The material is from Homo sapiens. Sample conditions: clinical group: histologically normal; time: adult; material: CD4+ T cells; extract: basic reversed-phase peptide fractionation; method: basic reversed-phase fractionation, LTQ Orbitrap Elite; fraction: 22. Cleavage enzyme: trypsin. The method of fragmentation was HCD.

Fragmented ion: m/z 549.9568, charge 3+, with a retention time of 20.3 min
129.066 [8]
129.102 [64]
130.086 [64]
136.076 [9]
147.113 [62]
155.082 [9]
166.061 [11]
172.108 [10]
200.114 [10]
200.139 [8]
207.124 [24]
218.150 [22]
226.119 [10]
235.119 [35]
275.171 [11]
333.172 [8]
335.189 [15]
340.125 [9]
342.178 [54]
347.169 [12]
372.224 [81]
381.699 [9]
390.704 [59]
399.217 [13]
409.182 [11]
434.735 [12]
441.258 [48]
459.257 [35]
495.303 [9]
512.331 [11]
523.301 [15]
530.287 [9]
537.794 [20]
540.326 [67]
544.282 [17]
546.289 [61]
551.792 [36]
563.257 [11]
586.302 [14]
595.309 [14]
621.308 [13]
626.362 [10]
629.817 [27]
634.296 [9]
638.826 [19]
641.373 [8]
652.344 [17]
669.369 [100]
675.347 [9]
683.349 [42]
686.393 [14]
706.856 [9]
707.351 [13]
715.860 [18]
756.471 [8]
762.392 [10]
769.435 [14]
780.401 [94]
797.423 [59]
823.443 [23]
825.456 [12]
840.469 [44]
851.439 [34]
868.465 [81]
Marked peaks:
y(1)	147.113
y(2)	218.150
y(3)	275.171
y(4)	372.224
y(5)	459.257
y(6)	546.289
y(7)	683.349
y(7)++	342.178
y(8)	780.401
y(8)++	390.704
y(9)	851.439
b(1)	200.114
b(3)	441.258
b(4)	540.326
b(5)	669.369
b(5)++	335.189
b(6)	797.423
b(6)++	399.217
b(7)	868.465
b(7)++	434.735
b(9)++	551.792
b(10)++	595.309
b(11)++	638.826
b(13)++	715.860
y(1)-H2O	129.102
y(1)-NH3	130.086
y(2)-H2O	200.139
y(7)-H2O++	333.172
y(8)-H2O	762.392
y(8)-H2O++	381.699
b(4)-NH3	523.301
b(5)-NH3	652.344
b(10)-H2O++	586.302
b(11)-H2O++	629.817
b(13)-H2O++	706.856
b(13)-NH3++	707.351
a(4)	512.331
a(5)	641.373
a(6)	769.435
a(7)	840.469
p-NH3+++	544.282
int GA	129.066
int PG	155.082
int PH-CO	207.124
int PGA	226.119
int PH	235.119
int PHSS	409.182
int PHSSPG	563.257
Peptide call: [Carbamyl]-RLQVEQAPHSSPGAK
Confidence: 99%
Mods: carbamylation on the N-terminus; Chemical formula: C69H114N24O23; Intensity explained: 89%; Bond coverage: 13 of 14; From protein: Guanosine-3',5'-bis(diphosphate) 3'-pyrophosphohydrolase MESH1 (HDDC3, Q8N4P3); Observed mass: 1646.849 Da; Residues the ladder does not order: L2-Q3